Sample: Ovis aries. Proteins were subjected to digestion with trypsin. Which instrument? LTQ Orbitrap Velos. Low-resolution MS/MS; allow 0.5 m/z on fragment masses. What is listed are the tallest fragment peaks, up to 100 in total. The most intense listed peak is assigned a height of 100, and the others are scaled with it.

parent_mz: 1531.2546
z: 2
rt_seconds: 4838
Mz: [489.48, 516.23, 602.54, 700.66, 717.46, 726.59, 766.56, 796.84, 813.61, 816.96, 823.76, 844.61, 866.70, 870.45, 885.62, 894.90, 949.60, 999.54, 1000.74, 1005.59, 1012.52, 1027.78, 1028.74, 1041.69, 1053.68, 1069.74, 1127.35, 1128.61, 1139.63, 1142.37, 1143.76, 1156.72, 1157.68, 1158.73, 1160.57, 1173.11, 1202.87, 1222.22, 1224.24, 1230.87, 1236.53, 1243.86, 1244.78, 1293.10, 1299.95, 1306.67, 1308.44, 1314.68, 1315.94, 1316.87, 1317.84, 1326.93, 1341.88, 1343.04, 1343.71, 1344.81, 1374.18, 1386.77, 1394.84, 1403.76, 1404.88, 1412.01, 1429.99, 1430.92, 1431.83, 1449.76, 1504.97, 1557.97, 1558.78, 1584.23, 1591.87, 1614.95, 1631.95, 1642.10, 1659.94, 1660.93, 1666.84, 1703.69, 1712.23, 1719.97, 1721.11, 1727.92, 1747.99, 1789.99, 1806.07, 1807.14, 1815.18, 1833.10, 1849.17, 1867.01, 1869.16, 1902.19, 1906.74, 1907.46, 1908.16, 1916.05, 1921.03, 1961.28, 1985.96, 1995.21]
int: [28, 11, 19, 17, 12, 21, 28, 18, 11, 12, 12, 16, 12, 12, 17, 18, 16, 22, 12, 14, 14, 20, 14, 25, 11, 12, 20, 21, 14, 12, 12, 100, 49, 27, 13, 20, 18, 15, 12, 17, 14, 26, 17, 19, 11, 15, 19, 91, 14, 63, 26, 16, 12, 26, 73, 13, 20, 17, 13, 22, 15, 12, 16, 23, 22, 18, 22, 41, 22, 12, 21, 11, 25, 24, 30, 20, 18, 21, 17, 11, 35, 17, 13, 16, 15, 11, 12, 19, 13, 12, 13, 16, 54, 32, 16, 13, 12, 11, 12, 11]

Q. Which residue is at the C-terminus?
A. K = lysine.

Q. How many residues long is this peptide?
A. Residue count: 27.

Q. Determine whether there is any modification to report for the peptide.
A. No, nothing to report.

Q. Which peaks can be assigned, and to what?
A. 489.48 = y4, 602.54 = y5, 1041.69 = y8, 1316.87 = y11, 1403.76 = y12, 1504.97 = y13, 1719.97 = y15, 700.66 = b6, 1027.78 = b9, 1156.72 = b10, 1243.86 = b11, 1557.97 = b14, 1833.10 = b17, 1614.95 = y14-H2O, 1139.63 = b10-NH3, 1727.92 = b16-H2O, 1028.74 = b9 M+1, 1157.68 = b10 M+1, 1244.78 = b11 M+1, 1317.84 = y11 M+1, 1404.88 = y12 M+1, 1558.78 = b14 M+1

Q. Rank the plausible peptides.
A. SVEDLRNNVESVSQTSSSTFEYITQLK - confident

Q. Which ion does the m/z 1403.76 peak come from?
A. m/z 1403.76 corresponds to y12, i.e. the last 12 residues (SSSTFEYITQLK), charge 1+.

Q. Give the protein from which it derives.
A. Fibrinogen beta chain (JEQ12_007054, A0A836CUX2), residues 129 to 155; the same sequence is also encoded elsewhere (other genes: 1).

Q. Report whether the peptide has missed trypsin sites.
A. The count is 1, after R6.